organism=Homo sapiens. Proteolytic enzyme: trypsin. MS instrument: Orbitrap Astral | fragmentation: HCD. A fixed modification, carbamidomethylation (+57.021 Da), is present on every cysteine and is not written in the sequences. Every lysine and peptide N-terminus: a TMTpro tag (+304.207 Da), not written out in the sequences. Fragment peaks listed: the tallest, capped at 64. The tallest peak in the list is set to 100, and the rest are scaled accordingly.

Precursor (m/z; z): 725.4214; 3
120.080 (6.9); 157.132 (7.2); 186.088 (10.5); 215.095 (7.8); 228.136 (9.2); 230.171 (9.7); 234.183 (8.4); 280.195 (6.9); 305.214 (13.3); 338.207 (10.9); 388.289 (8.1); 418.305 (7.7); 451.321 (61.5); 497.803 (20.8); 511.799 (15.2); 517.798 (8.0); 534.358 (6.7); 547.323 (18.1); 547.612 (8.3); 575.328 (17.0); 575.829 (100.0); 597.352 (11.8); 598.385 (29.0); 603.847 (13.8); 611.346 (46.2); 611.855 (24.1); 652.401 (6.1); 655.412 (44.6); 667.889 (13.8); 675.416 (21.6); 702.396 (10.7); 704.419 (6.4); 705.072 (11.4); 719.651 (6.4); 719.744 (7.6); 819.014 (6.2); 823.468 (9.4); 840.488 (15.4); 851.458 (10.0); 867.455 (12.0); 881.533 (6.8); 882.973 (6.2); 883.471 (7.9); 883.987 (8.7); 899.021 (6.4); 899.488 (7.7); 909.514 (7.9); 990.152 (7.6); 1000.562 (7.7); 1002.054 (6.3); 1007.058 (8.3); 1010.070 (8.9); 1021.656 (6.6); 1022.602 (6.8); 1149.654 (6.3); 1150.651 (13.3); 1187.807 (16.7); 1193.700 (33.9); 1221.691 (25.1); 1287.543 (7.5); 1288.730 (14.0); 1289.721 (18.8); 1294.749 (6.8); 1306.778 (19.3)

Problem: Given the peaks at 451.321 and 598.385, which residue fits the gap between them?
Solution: The gap comes to 147.064. The residue that fits is phenylalanine (F), residue mass 147.068.

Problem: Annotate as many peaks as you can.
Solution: 451.321 [y1 +K] | 598.385 [y2 +F] | 655.412 [y3 +G] | 840.488 [y5 +NA] | 675.416 [b3 +RVD] | 338.207 [b3^2+] | 909.514 [b5 +FS] | 1022.602 [b6 +L] | 511.799 [b6^2+] | 547.323 [b7^2+ +A] | 1150.651 [b8 +G] | 575.829 [b8^2+] | 1221.691 [b9 +A] | 611.346 [b9^2+] | 667.889 [b10^2+ +L] | 823.468 [y5-17] | 1193.700 [a9] | 719.744 [parent-17^3+] | 186.088 [internal NA] | 228.136 [internal LN] | 120.080 [imm F] | 305.214 [tag ion]

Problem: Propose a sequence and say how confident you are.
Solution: RVDFSLAGALNAGFK (confident, 99%)

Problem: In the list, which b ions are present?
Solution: b3, b5, b6, b7, b8, b9 and b10.

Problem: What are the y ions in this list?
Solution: y1, y2, y3 and y5.

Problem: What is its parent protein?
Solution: Glial fibrillary acidic protein (GFAP, P14136), residues 49 to 63.

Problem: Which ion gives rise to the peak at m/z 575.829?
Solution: m/z 575.829 represents b8^2+, namely the first 8 residues (RVDFSLAG), charge 2+.